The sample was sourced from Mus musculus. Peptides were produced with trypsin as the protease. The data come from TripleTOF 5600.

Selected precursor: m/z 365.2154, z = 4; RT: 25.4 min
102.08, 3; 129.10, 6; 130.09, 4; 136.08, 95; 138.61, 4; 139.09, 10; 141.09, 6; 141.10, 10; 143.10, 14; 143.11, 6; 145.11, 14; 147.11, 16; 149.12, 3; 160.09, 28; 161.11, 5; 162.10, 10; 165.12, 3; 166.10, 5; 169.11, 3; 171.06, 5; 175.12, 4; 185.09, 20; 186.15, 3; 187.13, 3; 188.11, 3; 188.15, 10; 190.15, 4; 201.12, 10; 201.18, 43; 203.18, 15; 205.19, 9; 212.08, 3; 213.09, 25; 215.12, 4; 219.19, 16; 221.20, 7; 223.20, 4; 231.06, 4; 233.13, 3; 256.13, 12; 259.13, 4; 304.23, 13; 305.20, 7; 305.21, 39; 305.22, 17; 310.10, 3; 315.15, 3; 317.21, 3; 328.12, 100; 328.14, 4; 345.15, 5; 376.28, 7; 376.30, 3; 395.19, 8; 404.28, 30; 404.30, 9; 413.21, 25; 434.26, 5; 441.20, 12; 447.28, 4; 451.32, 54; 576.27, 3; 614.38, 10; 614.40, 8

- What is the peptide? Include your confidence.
  - [iTRAQ8plex]-VPDDIYK[iTRAQ8plex] | strong

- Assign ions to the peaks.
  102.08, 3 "none"; 129.10, 6 "none"; 130.09, 4 "none"; 136.08, 95 "imm. Y"; 138.61, 4 "none"; 139.09, 10 "none"; 141.09, 6 "none"; 141.10, 10 "none"; 143.10, 14 "none"; 143.11, 6 "none"; 145.11, 14 "none"; 147.11, 16 "none"; 149.12, 3 "none"; 160.09, 28 "none"; 161.11, 5 "none"; 162.10, 10 "none"; 165.12, 3 "none"; 166.10, 5 "none"; 169.11, 3 "none"; 171.06, 5 "none"; 175.12, 4 "none"; 185.09, 20 "none"; 186.15, 3 "none"; 187.13, 3 "none"; 188.11, 3 "none"; 188.15, 10 "none"; 190.15, 4 "none"; 201.12, 10 "none"; 201.18, 43 "none"; 203.18, 15 "none"; 205.19, 9 "none"; 212.08, 3 "none"; 213.09, 25 "none"; 215.12, 4 "none"; 219.19, 16 "none"; 221.20, 7 "none"; 223.20, 4 "none"; 231.06, 4 "none"; 233.13, 3 "none"; 256.13, 12 "none"; 259.13, 4 "none"; 304.23, 13 "none"; 305.20, 7 "none"; 305.21, 39 "whole tag"; 305.22, 17 "none"; 310.10, 3 "none"; 315.15, 3 "none"; 317.21, 3 "none"; 328.12, 100 "internal PDD"; 328.14, 4 "none"; 345.15, 5 "none"; 376.28, 7 "none"; 376.30, 3 "none"; 395.19, 8 "none"; 404.28, 30 "b1"; 404.30, 9 "none"; 413.21, 25 "none"; 434.26, 5 "none"; 441.20, 12 "internal PDDI"; 447.28, 4 "none"; 451.32, 54 "y1"; 576.27, 3 "none"; 614.38, 10 "y2"; 614.40, 8 "none"

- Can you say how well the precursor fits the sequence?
  From the calculated m/z, 365.2170, an error of -4.3 ppm follows.

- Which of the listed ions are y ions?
  y1 and y2.